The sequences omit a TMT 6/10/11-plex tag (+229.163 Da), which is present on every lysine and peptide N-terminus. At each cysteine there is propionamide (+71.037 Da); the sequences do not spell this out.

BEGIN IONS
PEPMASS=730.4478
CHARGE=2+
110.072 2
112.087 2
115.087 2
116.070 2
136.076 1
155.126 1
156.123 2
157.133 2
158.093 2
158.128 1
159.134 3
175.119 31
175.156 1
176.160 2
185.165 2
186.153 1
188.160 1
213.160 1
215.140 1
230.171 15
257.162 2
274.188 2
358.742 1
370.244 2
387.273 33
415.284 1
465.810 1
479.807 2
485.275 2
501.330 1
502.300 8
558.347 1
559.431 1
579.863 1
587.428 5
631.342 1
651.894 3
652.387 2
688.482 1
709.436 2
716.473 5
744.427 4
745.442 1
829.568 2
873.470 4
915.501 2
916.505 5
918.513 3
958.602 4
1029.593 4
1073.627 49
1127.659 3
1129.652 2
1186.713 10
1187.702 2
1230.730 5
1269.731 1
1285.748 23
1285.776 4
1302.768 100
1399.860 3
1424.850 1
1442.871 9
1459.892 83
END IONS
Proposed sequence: KELEDLVR, probability 99%
PTMs: only the fixed ones | Calculated monoisotopic mass: 1458.8812 Da | Error: -0.1 ppm | Cleavages seen: 7 of 7 | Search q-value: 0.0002 | Source protein: NAD-dependent protein deacetylase sirtuin-2 (Sirt2, Q8VDQ8) | Residues whose order the peaks leave open: none
Fragment matches: R-17 immonium 112.087; y1-17 158.093; y1 175.119; cleaved tag 230.171; y2-17 257.162; y2 274.188; y3-17 370.244; y3 387.273; b4^2 479.807; y4-17 485.275; y4 502.300; a1 559.431; b1 587.428; y5 631.342; a2 688.482; b2 716.473; y6 744.427; y7 873.470; b4 958.602; b5 1073.627; b6 1186.713; b7 1285.776; parent 1459.892

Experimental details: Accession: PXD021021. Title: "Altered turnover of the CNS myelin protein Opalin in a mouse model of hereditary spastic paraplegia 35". The sample originates from Mus musculus. Proteolysis was carried out with trypsin. For these measurements the instrument was LTQ Orbitrap Velos. Peaks come from MaxQuant's processed lists, in which most multiply charged fragments are given as 1+.